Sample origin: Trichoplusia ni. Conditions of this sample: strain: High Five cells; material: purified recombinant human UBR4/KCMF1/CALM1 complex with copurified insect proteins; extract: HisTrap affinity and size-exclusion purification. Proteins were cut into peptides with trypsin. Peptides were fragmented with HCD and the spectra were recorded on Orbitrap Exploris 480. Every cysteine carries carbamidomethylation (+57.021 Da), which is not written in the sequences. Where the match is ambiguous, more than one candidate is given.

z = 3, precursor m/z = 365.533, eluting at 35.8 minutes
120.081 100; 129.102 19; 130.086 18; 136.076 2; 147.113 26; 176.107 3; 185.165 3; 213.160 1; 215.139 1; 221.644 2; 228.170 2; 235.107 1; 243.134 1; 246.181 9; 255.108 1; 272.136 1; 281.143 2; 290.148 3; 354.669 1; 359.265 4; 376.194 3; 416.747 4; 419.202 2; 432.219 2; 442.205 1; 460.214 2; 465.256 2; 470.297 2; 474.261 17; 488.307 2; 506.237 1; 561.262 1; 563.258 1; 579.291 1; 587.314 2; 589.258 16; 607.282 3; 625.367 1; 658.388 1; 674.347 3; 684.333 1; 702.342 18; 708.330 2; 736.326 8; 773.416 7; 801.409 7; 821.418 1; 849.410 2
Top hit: FDRSTELVK - secure, 99%
Modified residues: none | Molecular formula: C48H79N13O16 | Calculated monoisotopic mass: 1093.5768 Da | Bond coverage: 8 of 8 | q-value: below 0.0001 | From protein: Talin-1 isoform X1 (LOC113499982, A0A7E5W6Y1) | Location: 3408-3416 | Protein's organism: Trichoplusia ni | Observed mass: 1093.577 Da | Order not fixed by the main ion series: none
Assignments: {"imm F": 120.081, "y1-H2O": 129.102, "y1-NH3": 130.086, "y1": 147.113, "internal LV-CO": 185.165, "internal LV": 213.160, "internal EL-CO": 215.139, "y2-H2O": 228.170, "a2": 235.107, "internal EL": 243.134, "y2": 246.181, "internal DR": 272.136, "y3": 359.265, "y7 2+": 416.747, "b3": 419.202, "internal DRST": 460.214, "y8-H2O 2+": 465.256, "y4-H2O": 470.297, "y8 2+": 474.261, "y4": 488.307, "b4": 506.237, "a5": 579.291, "b5": 607.282, "a6": 708.330, "b6": 736.326, "a7": 821.418, "b7": 849.410}